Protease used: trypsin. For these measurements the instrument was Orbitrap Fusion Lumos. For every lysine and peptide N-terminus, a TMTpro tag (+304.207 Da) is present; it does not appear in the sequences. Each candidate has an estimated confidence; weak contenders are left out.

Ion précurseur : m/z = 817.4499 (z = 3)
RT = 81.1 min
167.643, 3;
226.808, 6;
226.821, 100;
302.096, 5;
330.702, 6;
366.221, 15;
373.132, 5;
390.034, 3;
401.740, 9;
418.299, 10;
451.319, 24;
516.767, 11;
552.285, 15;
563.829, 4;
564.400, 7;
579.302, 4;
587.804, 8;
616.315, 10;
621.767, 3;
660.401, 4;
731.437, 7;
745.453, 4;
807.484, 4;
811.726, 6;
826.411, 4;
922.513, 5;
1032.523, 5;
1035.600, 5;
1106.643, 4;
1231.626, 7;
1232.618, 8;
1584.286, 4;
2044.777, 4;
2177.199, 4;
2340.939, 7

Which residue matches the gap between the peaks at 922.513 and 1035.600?
Taking the difference yields 113.087, in agreement with leucine or isoleucine (L/I), residue mass 113.084.

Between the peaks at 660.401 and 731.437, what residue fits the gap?
Here the gap is 71.036, a match for alanine (A) with its residue mass of 71.037.

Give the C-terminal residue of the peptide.
K (lysine).

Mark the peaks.
y1 451.319, b1 418.299, b10 M+1 1232.618, b10 1231.626, y2 564.400, b4 731.437, y5 922.513, int(AADD) 373.132, y6 1035.600, b7 1032.523, int(ADD) 302.096, y7 1106.643, y4 807.484, b3 660.401

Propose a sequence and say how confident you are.
INQAADDAAGLAIS[Formyl]ENLK
Probability: 90%

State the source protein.
Flagellin (B9G79_16260, A0A1Z3NC17), residues 38 to 55 (other genes whose proteins hold it: 4).

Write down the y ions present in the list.
y1, y2, y4, y5, y6 and y7.

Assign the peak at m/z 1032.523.
The ion observed at m/z 1032.523 is b7. It represents the first 7 residues (INQAADD), charge 1+.